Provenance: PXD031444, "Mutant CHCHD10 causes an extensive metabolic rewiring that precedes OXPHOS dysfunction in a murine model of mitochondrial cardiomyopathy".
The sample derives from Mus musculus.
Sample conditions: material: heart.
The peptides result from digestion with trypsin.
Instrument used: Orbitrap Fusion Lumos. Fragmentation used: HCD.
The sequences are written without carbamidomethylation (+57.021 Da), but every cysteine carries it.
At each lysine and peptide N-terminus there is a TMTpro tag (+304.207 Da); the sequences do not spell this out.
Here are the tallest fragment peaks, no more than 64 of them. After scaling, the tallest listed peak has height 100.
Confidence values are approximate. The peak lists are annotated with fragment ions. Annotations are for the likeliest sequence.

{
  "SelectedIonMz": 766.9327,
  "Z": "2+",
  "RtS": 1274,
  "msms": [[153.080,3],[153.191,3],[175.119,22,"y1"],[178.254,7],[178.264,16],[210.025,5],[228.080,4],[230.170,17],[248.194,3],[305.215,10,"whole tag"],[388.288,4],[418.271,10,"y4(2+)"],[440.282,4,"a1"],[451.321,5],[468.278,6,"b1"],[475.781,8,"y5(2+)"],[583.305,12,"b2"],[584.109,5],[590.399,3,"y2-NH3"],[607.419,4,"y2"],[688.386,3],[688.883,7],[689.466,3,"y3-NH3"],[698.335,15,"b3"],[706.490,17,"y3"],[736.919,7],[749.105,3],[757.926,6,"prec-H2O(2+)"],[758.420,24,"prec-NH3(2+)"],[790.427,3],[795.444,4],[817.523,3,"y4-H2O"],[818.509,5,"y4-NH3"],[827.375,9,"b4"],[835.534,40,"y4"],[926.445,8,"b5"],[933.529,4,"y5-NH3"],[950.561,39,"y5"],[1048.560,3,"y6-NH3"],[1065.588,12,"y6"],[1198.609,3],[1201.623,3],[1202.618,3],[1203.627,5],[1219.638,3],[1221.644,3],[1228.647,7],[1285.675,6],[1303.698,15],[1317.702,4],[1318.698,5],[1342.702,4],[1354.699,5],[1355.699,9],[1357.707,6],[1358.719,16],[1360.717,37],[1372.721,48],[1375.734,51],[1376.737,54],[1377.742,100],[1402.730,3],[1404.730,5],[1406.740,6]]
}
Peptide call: YDDEVKR
Certainty: 0.99
Runners-up: none close
Formula: C55[13C]14H111N13[15N]4O21; Calculated monoisotopic mass: 1531.8492 Da; Matched intensity: 35%; Cleavages seen: 6 of 6; Protein match: NADH dehydrogenase [ubiquinone] iron-sulfur protein 3, mitochondrial (Ndufs3, Q9DCT2); Protein positions: 211-217; Neutral mass: 1531.851 Da; Order not fixed by the main ion series: none